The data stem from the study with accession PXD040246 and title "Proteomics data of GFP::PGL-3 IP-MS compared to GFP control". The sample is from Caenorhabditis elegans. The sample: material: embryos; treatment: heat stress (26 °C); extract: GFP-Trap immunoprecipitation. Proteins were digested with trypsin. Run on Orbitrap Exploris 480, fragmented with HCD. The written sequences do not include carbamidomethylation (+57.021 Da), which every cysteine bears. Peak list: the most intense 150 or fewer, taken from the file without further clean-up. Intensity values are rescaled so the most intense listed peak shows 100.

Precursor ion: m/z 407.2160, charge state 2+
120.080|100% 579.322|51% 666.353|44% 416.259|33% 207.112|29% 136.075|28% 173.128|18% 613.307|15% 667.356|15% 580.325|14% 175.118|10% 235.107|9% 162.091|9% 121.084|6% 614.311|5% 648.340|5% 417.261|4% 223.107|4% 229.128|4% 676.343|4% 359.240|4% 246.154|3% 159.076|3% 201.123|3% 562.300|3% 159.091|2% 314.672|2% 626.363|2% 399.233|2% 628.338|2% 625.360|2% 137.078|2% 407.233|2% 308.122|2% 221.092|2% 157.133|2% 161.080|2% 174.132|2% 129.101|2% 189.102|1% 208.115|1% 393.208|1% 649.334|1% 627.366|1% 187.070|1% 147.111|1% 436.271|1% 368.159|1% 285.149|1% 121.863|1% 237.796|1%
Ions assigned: 175.118 is y1, 246.154 is y2, 359.240 is y3, 416.259 is y4, 579.322 is y5, 666.353 is y6, 235.107 is b2, 229.128 is y2-NH3, 399.233 is y4-NH3, 562.300 is y5-NH3, 648.340 is y6-H2O, 207.112 is a2, 221.092 is internal YG, 308.122 is internal SYG, 120.080 is F immonium, 136.075 is Y immonium, 121.084 is F immonium M+1, 137.078 is Y immonium M+1, 208.115 is a2 M+1, 417.261 is y4 M+1, 580.325 is y5 M+1, 667.356 is y6 M+1
Assignment: FSYGLAR
Est. probability: 99%
Modified residues: none; Error: -0.8 ppm; Protein match: Similar to Transporter Of divalent Cations (toc-1, Q45EL5); Position in protein: 94-100; Protein's organism: Caenorhabditis elegans; Neutral mass: 812.417 Da; Order not fixed by the main ion series: none